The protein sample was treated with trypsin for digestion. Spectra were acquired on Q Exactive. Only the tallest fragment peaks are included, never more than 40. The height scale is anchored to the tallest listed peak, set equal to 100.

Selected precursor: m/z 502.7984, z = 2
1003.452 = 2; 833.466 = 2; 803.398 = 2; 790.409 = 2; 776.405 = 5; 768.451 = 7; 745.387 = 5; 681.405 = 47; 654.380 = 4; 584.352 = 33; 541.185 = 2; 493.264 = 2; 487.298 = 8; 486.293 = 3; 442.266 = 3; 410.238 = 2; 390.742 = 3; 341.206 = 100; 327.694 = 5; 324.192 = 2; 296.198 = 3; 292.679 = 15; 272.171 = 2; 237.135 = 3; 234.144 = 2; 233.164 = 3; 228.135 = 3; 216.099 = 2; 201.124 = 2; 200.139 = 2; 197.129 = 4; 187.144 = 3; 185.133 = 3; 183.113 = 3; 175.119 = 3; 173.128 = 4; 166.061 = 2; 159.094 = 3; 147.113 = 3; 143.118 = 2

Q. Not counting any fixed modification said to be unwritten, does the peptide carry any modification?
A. Yes: cyclisation to pyroglutamate on the N-terminus.

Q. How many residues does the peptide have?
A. 9 residues in total.

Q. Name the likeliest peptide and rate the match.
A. (pyro)-QIVPPSKPR
Estimated probability: 99%

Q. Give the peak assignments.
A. y6²⁺ 341.21; y6 681.41; y5 584.35; y5²⁺ 292.68; y4 487.30; a2 197.13; y1 175.12; a3 296.20; y7²⁺ 390.74; y2 272.17; b3 324.19; PPSK internal 410.24

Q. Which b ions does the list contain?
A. b3.

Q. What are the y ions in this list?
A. y1, y2, y4, y5, y6 and y7.